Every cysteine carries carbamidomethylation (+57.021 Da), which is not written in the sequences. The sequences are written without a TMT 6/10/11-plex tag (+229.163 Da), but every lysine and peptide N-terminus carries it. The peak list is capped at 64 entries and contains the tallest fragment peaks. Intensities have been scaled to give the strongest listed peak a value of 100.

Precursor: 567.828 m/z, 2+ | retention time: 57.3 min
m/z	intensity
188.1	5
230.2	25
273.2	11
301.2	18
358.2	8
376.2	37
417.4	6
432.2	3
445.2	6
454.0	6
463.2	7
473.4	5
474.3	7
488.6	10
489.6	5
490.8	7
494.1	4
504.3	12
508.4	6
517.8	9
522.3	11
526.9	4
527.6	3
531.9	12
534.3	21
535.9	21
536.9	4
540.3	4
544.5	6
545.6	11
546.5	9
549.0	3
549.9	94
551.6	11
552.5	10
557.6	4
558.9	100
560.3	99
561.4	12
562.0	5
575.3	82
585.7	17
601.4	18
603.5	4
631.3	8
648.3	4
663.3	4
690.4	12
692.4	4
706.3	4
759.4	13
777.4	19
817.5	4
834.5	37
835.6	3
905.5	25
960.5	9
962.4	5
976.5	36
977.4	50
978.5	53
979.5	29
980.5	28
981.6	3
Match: AGSDAQK
Confidence: 0.99
Mods: only the fixed ones
Chemical formula: C42[13C]8H85N11[15N]2O16
Calculated monoisotopic mass: 1133.6446 Da
Bond coverage: 6 of 6
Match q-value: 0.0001
Precursor neutral mass: 1133.641 Da
Residues the ladder does not order: none
Peaks accounted for: 273.2 a1, 301.2 b1, 358.2 b2, 376.2 y1, 445.2 b3, 504.3 y2, 558.9 prec-H2O++, 560.3 b4, 561.4 b4 isotope, 575.3 y3, 631.3 b5, 690.4 y4, 759.4 b6, 777.4 y5, 817.5 y6-NH3, 834.5 y6, 835.6 y6 isotope

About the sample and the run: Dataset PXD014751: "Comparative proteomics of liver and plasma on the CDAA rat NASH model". Derived from Rattus norvegicus. Proteolysis was carried out with trypsin. The spectra come from Orbitrap Fusion Lumos, and fragmentation was by CID. The fragment scans are low resolution (about ±0.5 m/z).